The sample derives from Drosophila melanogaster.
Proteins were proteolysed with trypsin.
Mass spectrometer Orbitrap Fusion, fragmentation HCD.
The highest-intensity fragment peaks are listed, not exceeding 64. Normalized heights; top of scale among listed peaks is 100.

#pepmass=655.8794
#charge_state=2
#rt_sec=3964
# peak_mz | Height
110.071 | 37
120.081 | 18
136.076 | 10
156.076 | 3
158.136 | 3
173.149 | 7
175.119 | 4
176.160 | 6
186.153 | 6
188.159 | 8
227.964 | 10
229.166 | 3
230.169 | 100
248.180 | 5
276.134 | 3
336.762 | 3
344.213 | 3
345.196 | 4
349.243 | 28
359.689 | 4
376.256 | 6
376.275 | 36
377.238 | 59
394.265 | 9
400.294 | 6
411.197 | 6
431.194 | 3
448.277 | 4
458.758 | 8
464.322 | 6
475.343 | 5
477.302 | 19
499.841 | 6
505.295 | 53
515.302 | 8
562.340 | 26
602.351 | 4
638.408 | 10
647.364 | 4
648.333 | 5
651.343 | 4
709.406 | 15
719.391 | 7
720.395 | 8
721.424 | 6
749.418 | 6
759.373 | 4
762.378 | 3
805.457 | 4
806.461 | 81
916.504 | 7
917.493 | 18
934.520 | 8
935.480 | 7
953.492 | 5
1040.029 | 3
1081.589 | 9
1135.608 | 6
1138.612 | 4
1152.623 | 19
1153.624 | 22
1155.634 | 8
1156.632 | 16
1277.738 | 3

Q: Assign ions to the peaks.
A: y(1) +K(tmt) 376.28, y(3) +GE 562.34, y(4) +F 709.41, y(5) +P 806.46, y(6) +Q 934.52, b(1) +(tmt)-F 377.24, b(2) +Q 505.30, b(3) +P 602.35, b(4) +F 749.42, b(6) +GE 935.48, y(6)-H2O 916.50, y(6)-NH3 917.49, y(6)-H2O^2 458.76, a(1) 349.24, a(2) 477.30, a(4) 721.42, prec-NH3^2 647.36, int PFGE 431.19, Imm-F 120.08, cleaved tag 230.17

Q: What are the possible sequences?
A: (tmt)-FQPFGEK(tmt) 99%

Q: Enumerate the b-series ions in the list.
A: b1, b2, b3, b4 and b6.

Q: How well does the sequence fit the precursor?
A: The calculated value is m/z 655.8791, and the resulting error is +0.5 ppm.